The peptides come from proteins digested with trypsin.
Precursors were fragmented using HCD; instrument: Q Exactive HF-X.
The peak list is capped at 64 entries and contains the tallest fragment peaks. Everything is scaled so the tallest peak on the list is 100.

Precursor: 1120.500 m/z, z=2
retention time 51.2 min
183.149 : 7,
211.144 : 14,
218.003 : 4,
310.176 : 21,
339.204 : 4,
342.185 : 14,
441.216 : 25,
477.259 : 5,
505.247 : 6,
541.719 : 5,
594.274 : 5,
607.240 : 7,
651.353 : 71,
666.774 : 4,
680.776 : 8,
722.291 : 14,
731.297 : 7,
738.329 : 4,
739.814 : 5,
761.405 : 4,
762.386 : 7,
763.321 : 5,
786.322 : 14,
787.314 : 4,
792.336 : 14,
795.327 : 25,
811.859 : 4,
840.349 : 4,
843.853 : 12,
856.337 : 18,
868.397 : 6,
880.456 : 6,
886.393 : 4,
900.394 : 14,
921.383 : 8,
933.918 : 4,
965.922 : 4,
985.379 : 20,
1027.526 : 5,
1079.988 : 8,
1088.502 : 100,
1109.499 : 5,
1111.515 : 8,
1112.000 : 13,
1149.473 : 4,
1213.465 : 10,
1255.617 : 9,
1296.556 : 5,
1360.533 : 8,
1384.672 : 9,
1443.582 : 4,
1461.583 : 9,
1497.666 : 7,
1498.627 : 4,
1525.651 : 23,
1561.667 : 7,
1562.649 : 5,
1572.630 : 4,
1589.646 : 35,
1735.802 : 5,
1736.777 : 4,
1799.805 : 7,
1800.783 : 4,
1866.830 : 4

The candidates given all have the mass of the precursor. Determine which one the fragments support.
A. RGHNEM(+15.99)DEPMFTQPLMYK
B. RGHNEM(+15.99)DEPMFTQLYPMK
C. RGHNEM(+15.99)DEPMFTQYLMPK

A; RGHNEM(+15.99)DEPMFTQPLMYK.

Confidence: 0.99
Assigned peaks:
m/z 183.15: int(PL-CO)
m/z 211.14: int(PL)
m/z 310.18: y2
m/z 339.20: int(QPL)
m/z 342.19: int(PLM)
m/z 441.22: y3
m/z 505.25: int(PLMY)
m/z 541.72: b9++
m/z 594.27: b5
m/z 607.24: b10++
m/z 651.35: y5
m/z 680.78: b11++
m/z 722.29: b12-H2O++
m/z 731.30: b12++
m/z 762.39: y6-NH3
m/z 786.32: b13-H2O++
m/z 792.34: b7-CH4SO
m/z 795.33: b13++
m/z 843.85: b14++
m/z 856.34: b7
m/z 880.46: y7
m/z 900.39: b15++
m/z 921.38: b8-CH4SO
m/z 965.92: b16++
m/z 985.38: b8
m/z 1027.53: y8
m/z 1088.50: p-CH4SO++
m/z 1149.47: b10-CH4SO
m/z 1213.47: b10
m/z 1255.62: y10
m/z 1360.53: b11
m/z 1384.67: y11
m/z 1443.58: b12-H2O
m/z 1461.58: b12
m/z 1525.65: b13-CH4SO
m/z 1572.63: b13-NH3
m/z 1589.65: b13
m/z 1866.83: b16-CH4SO